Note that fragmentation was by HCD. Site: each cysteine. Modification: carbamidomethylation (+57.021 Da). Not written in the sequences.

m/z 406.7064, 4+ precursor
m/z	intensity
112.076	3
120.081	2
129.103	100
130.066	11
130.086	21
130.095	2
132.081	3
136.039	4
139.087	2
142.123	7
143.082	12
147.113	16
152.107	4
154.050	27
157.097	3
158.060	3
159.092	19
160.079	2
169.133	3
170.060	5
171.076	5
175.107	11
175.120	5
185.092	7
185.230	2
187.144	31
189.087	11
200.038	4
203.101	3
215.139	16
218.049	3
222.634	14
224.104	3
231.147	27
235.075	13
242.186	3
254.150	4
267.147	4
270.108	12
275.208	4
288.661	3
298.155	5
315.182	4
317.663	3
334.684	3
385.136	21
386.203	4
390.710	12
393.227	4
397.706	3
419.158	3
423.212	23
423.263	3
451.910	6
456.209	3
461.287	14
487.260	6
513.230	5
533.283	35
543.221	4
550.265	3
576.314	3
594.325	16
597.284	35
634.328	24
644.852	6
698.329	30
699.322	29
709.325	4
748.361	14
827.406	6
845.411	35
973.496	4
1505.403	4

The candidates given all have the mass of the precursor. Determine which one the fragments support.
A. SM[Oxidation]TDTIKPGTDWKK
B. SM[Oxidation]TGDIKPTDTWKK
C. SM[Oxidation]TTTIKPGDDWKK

Best fit: C

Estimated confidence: 0.99
Peak assignments: 129.103 y1-H2O | 130.086 y1-NH3 | 147.113 y1 | 159.092 imm W | 171.076 b2-CH4SO | 222.634 y3-NH3++ | 231.147 y3++ | 235.075 b2 | 270.108 internal PGD | 275.208 y2 | 288.661 y4++ | 385.136 internal PGDD | 390.710 precursor-CH4SO++++ | 419.158 b4-H2O | 423.212 y7++ | 461.287 y3 | 487.260 y8++ | 576.314 y4 | 594.325 y10++ | 644.852 y11++ | 748.361 y6 | 827.406 y7-H2O | 845.411 y7